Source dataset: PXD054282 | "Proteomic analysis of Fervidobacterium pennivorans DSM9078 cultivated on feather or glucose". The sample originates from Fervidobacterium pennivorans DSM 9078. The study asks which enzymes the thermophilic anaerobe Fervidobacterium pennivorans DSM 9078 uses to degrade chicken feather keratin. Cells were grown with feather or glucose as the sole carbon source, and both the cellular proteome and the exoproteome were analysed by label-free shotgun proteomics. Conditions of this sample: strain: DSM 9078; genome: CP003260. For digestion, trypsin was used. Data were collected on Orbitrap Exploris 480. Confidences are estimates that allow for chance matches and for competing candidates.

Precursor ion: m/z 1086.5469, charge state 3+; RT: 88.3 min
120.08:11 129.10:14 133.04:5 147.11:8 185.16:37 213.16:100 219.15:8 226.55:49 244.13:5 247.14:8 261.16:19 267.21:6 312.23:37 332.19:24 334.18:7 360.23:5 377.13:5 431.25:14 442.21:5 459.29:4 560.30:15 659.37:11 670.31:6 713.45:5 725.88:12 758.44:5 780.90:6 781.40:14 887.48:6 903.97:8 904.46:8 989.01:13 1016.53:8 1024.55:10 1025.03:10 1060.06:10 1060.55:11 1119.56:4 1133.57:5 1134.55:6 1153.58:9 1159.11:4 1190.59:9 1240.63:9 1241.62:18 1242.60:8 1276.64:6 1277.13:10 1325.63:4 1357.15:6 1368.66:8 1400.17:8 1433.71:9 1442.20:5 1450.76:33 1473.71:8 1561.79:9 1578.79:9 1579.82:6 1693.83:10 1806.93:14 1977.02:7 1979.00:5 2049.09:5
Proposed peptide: VLVFSC(cam)ATNM(ox)AAGILDQPLSHEEVVEVANK (almost certain, 99%)
Modified residues: carbamidomethylation on C6 and oxidation on M10 | Formula: C141H229N37O47S2 | Precursor error: +2.5 ppm | Share of listed intensity explained: 75% | Bonds covered: 24 of 29 | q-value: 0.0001 | Precursor neutral mass: 3256.619 Da | Residues whose order the peaks leave open: V1-L2, S5-C6, A7-T8, G13-I14, P18-L19
Identified fragments: 120.08: F immonium, 129.10: y1-H2O, 133.04: C(cam) immonium, 147.11: y1, 185.16: a2, 213.16: b2, 219.15: int VF-CO, 244.13: y2-NH3, 247.14: int VF, 261.16: y2, 312.23: b3, 332.19: y3, 334.18: int VFS, 360.23: int LVF, 431.25: y4, 459.29: b4, 560.30: y5, 659.37: y6, 725.88: y13²⁺, 758.44: y7, 780.90: y14-H2O²⁺, 781.40: y14-NH3²⁺, 887.48: y8, 903.97: y16²⁺, 989.01: y18²⁺, 1016.53: y9, 1024.55: y19²⁺, 1060.06: y20²⁺, 1133.57: y21²⁺, 1153.58: y10, 1190.59: y22²⁺, 1240.63: y11, 1276.64: y24²⁺, 1400.17: y26²⁺, 1433.71: b14-H2O, 1450.76: y13, 1473.71: y27²⁺, 1561.79: y14-NH3, 1578.79: y14, 1693.83: y15, 1806.93: y16, 1977.02: y18